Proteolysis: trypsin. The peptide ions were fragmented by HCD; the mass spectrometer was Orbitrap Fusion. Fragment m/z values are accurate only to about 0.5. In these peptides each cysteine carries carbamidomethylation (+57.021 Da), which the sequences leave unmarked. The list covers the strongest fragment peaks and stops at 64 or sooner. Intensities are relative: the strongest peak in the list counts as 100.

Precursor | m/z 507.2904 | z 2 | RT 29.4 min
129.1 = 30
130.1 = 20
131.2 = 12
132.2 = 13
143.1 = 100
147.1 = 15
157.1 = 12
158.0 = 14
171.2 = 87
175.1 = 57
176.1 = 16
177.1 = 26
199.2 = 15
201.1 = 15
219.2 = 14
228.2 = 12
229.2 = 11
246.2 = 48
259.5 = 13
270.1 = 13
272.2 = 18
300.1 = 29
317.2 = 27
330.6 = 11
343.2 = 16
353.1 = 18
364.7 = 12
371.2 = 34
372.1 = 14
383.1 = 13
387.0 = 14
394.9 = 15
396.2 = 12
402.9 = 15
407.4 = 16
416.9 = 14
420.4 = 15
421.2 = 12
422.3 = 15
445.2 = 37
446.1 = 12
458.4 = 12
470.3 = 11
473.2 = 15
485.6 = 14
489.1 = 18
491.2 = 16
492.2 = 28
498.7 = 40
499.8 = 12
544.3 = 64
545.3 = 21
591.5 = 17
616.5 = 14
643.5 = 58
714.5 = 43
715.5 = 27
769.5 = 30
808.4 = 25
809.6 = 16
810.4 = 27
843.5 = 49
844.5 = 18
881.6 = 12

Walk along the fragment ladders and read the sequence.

The precursor ion at m/z 507.2904 carries charge 2+, so its neutral mass is 1012.566 Da.

We read the y series from the C-terminus, starting from water plus a proton (19.018):
y1 175.1: +156.1 = R
y2 246.2: +71.1 = A
y3 317.2: +71.0 = A
y4 445.2: +128.0 = K/Q
y5 544.3: +99.1 = V
y6 643.5: +99.2 = V
y7 714.5: +71.0 = A
y8 843.5: +129.0 = E
Intact peptide (MH+) less the final y ion: 170.1 = perhaps A + V, or G + L/I (order unknown)

b ladder, read from the N-terminal end, beginning with a proton (1.007):
b2 171.2: +170.2 = perhaps A + V, or G + L/I (order unknown)
b3 300.1: +128.9 = E
b4 371.2: +71.1 = A
b5 470.3: +99.1 = V

Partial sequence: <170.2>EAVV(K/Q)AAR.

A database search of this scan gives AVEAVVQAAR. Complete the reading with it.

Gap 170.2 -> AV (170.106)
The whole peptide comes to 1012.567 Da, against 1012.566 measured.

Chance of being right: 99%
Assignments: 175.1 [y1], 246.2 [y2], 317.2 [y3], 445.2 [y4], 544.3 [y5], 643.5 [y6], 714.5 [y7], 843.5 [y8], 422.3 [y8++], 171.2 [b2], 300.1 [b3], 371.2 [b4], 470.3 [b5], 157.1 [y1-H2O], 228.2 [y2-H2O], 143.1 [a2], 272.2 [a3], 343.2 [a4], 498.7 [prec-H2O++], 446.1 [y4 13C], 545.3 [y5 13C], 844.5 [y8 13C]